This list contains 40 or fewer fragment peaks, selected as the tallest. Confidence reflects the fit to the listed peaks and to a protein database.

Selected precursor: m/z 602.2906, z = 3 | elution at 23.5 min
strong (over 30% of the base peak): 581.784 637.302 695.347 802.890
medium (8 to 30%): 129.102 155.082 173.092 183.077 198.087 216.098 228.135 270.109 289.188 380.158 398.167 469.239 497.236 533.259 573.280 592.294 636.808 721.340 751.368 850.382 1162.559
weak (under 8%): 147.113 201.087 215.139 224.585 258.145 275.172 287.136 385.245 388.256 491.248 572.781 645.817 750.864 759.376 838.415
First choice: EASQVQPSKEETSEQK
Estimated probability: 99%
Mods: none
Molecular formula: C73H121N21O32
Precursor error: +0.7 ppm
Intensity explained: 88%
Bond coverage: 13 of 15
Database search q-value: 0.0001
Source protein: RE72291p (GM130, Q8IGK8)
Position in protein: 382-397
Neutral mass: 1803.850 Da
Stretches of unproven order: S8-K9, S13-E14
Fragment annotation:
m/z 147.113: y1
m/z 275.172: y2
m/z 491.248: y4
m/z 592.294: y5
m/z 721.340: y6
m/z 850.382: y7
m/z 533.259: y9^2+
m/z 1162.559: y10
m/z 581.784: y10^2+
m/z 645.817: y11^2+
m/z 695.347: y12^2+
m/z 759.376: y13^2+
m/z 802.890: y14^2+
m/z 838.415: y15^2+
m/z 201.087: b2
m/z 129.102: y1-H2O
m/z 258.145: y2-NH3
m/z 572.781: y10-H2O^2+
m/z 636.808: y11-H2O^2+
m/z 637.302: y11-NH3^2+
m/z 750.864: y13-NH3^2+
m/z 183.077: b2-H2O
m/z 270.109: b3-H2O
m/z 398.167: b4-H2O
m/z 497.236: b5-H2O
m/z 469.239: b9-H2O^2+
m/z 173.092: a2
m/z 198.087: internal SQ-H2O
m/z 216.098: internal SQ
m/z 228.135: internal QV
m/z 287.136: internal ASQ
m/z 751.368: y13-NH3^2+ isotope

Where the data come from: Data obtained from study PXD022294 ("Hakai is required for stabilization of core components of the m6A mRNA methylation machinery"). Organism of origin: Drosophila melanogaster. Proteins were subjected to digestion with trypsin. Acquisition: HCD on Q Exactive Plus.